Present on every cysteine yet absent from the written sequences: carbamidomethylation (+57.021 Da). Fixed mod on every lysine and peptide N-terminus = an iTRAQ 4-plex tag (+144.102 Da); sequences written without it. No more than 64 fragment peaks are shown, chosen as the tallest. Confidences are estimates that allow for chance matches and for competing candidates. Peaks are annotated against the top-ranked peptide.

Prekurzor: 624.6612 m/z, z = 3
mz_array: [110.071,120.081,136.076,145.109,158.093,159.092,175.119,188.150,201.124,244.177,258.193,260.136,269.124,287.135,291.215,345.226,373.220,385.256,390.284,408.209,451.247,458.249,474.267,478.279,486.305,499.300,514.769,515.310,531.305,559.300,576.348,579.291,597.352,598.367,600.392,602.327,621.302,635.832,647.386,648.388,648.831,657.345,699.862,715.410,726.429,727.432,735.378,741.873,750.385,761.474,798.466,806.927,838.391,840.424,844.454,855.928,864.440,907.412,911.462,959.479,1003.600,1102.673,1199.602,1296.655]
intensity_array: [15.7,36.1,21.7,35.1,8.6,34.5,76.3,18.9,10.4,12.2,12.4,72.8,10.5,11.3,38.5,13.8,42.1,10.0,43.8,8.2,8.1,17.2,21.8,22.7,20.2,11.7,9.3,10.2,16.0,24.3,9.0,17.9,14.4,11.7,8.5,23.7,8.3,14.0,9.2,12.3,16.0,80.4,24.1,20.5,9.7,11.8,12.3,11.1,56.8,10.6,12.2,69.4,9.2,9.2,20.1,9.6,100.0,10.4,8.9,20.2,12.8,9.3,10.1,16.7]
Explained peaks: 657.345 -> y11++, 175.119 -> y1, 260.136 -> b1, 806.927 -> y13++, 750.385 -> y12++, 373.220 -> b2, 145.109 -> tag ion, 159.092 -> imm(W), 559.300 -> b3, 699.862 -> b10++, 602.327 -> y5, 474.267 -> y4, 715.410 -> y6, 959.479 -> y8, 844.454 -> y7, 579.291 -> b8++, 1296.655 -> y11-NH3, 531.305 -> a3, 648.831 -> y11-NH3++, 635.832 -> b9++, 345.226 -> a2, 735.378 -> b11++, 287.135 -> y2-NH3, 741.873 -> y12-NH3++, 1199.602 -> y10-NH3, 514.769 -> b7++, 840.424 -> b13-H2O++, 158.093 -> y1-NH3
Candidate peptides:
- DIWPTRDEIQAVER [99%]
Monoisotopic mass: 1870.9659 Da
Protein match: Cytoplasmic aconitate hydratase (Aco1, P28271)
Position in protein: 588-601
Organism: Mus musculus
Stretches of unproven order: P4-R6, V12-E13

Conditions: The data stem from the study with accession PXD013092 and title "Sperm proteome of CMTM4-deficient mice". The specimen is from Mus musculus. The sample: material: sperm; itraq mix: Cmtm4 knockout and wild type. The sample was digested using trypsin. The experiment used Q Exactive as its mass spectrometer.